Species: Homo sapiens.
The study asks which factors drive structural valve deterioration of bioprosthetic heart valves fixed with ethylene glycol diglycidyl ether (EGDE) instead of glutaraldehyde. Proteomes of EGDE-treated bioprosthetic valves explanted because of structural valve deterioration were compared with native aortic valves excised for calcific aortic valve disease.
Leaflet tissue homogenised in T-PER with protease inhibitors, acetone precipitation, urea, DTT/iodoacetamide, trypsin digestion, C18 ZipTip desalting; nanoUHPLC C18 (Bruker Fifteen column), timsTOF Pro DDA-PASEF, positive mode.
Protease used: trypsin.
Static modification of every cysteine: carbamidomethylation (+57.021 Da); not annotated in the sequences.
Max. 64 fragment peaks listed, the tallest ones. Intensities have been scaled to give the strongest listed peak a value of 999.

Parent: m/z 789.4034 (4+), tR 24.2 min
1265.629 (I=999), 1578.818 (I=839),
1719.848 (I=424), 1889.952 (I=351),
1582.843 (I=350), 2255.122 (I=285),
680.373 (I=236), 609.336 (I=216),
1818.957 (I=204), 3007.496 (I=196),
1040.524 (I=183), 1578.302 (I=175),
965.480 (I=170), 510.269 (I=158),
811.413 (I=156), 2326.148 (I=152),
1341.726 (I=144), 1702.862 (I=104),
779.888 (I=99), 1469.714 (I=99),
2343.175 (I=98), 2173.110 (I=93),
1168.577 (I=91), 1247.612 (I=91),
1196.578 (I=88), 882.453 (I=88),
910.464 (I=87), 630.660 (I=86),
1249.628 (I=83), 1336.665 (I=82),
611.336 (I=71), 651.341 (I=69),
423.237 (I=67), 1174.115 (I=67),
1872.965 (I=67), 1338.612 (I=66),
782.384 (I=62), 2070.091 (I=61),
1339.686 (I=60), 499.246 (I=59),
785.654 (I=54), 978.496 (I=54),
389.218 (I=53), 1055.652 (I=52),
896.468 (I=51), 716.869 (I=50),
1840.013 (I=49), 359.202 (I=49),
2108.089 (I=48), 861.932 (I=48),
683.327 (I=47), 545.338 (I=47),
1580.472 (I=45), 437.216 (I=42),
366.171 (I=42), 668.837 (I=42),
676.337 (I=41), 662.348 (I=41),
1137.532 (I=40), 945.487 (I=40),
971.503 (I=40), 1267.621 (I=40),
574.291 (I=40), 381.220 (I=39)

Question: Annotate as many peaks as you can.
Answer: y3 +TFR (423.237) | y4 +S (510.269) | y5 +V (609.336) | y6 +A (680.373) | y7 +M (811.413) | y8 +A (882.453) | y10 +GT (1040.524) | y11 +Q (1168.577) | y12 +P (1265.629) | y13 +A (1336.665) | y13++ (668.837) | y27+++ (965.480) | y28 +L (3007.496) | b3 +FLQ (389.218) | b10 (1196.578) | b11 +A (1267.621) | b13 +TT (1469.714) | b15 +LH (1719.848) | b17 +VA (1889.952) | b17++ (945.487) | b17+++ (630.660) | y12-H2O (1247.612) | y19-NH3++ (971.503) | b8-H2O (978.496) | b21-H2O (2255.122) | b22-H2O (2326.148)

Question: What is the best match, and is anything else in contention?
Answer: FLQEQGHRAEATTLHVAPQGTAMAVSTFR
ID confidence: 99%
Lower-ranked matches: none close